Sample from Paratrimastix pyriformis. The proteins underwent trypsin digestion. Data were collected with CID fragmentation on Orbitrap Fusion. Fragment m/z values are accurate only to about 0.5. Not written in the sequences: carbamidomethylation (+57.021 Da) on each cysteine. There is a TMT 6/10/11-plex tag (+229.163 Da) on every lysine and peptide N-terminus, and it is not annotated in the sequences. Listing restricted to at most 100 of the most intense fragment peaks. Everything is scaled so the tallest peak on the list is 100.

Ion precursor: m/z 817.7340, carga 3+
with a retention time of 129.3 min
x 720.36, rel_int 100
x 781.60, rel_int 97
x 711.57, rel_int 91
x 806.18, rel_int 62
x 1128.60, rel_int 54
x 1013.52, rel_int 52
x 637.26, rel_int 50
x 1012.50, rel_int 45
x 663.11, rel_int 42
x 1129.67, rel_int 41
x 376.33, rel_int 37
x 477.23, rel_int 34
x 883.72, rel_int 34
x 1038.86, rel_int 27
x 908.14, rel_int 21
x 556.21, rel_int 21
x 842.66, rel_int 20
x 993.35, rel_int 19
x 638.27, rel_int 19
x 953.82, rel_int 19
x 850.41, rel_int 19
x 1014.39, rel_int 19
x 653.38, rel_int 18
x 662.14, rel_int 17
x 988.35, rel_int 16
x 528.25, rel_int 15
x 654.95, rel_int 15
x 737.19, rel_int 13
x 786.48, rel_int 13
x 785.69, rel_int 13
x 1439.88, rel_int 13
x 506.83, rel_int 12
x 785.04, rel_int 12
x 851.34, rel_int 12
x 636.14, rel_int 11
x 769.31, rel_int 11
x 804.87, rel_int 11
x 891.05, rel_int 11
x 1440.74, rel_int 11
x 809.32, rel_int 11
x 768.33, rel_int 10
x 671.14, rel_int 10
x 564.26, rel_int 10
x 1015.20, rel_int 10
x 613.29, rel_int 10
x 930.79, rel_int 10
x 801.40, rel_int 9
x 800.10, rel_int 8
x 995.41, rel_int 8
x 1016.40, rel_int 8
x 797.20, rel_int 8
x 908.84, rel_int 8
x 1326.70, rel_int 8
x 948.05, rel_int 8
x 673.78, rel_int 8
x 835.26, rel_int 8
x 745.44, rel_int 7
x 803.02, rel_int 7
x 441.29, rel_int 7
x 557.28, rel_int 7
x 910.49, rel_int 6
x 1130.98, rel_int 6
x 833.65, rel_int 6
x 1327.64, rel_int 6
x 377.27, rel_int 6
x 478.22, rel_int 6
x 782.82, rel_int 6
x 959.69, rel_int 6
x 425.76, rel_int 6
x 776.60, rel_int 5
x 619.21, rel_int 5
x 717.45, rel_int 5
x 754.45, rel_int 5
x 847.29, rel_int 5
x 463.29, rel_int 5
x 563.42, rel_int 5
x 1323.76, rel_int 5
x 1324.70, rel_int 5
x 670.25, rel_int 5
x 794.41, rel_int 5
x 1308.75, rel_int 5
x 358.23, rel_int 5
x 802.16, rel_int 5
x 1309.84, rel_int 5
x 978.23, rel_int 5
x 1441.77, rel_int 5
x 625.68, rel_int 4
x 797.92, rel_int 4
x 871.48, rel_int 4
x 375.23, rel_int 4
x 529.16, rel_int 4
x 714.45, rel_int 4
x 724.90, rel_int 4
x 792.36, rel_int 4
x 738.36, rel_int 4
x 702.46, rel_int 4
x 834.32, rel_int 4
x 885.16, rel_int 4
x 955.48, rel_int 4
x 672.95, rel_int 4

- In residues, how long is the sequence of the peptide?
  Its length is 17 residues.

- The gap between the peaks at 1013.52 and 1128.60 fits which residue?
  Between the peaks lies a gap of 115.08, matching aspartate (D), for which the residue mass is 115.03.

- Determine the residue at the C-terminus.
  Lysine, K.

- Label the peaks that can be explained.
  m/z 358.23: y1-H2O
m/z 376.33: y1
m/z 377.27: y1 iso1
m/z 477.23: y2
m/z 478.22: y2 iso1
m/z 506.83: y6++
m/z 613.29: b9++
m/z 637.26: y3
m/z 638.27: y3 iso1
m/z 653.38: y9-H2O++
m/z 654.95: b10-H2O++
m/z 711.57: b11-H2O++
m/z 768.33: y4
m/z 785.04: b12++
m/z 801.40: y11++
m/z 842.66: b13++
m/z 850.41: b6
m/z 851.34: b6 iso1
m/z 908.14: b14++
m/z 988.35: b15++
m/z 995.41: y6-NH3
m/z 1012.50: y6
m/z 1013.52: b7
m/z 1014.39: b7 iso1
m/z 1128.60: b8
m/z 1129.67: b8 iso1
m/z 1323.76: y9
m/z 1324.70: y9 iso1
m/z 1326.70: b10
m/z 1327.64: b10 iso1
m/z 1439.88: b11
m/z 1440.74: b11 iso1

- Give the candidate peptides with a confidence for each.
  {"GSFTDIYDPTIEDMCTK": "very strong, 99%"}

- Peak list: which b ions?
  b6, b7, b8, b9, b10, b11, b12, b13, b14 and b15.

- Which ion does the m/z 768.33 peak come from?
  The ion at m/z 768.33 is y4, corresponding to the last 4 residues (MCTK), charge 1+.

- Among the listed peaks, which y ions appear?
  y1, y2, y3, y4, y6, y9 and y11.

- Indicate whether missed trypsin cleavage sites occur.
  It has none.